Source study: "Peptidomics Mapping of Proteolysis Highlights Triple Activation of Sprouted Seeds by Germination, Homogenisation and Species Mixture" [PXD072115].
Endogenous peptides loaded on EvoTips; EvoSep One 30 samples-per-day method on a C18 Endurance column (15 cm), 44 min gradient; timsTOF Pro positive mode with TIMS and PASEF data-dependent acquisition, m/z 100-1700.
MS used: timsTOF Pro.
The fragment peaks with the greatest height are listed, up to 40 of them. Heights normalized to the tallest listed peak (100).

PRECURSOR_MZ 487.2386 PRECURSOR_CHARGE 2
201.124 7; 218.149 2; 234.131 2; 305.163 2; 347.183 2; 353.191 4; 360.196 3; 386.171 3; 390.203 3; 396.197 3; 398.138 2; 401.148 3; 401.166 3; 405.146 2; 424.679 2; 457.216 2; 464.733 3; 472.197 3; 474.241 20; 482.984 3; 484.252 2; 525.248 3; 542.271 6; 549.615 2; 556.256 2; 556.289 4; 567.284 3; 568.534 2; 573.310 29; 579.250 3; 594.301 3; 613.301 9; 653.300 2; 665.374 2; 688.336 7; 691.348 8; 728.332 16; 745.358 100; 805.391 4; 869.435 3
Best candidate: DIGDVNRAN
Conf.: 99%
PTMs: none | Theoretical neutral mass: 972.4625 Da | Intensity explained: 67% | Backbone bonds with an ion: 5 of 8 | From protein: Late embryogenesis abundant protein At3g53040 (LOC101492177, A0A1S3E2A8) | Taxon: Cicer arietinum | Observed mass: 972.463 Da
Annotation: 201.124 -> a2; 360.196 -> y3; 401.166 -> b4; 457.216 -> y4-NH3; 474.241 -> y4; 556.289 -> y5-NH3; 573.310 -> y5; 688.336 -> y6; 728.332 -> y7-NH3; 745.358 -> y7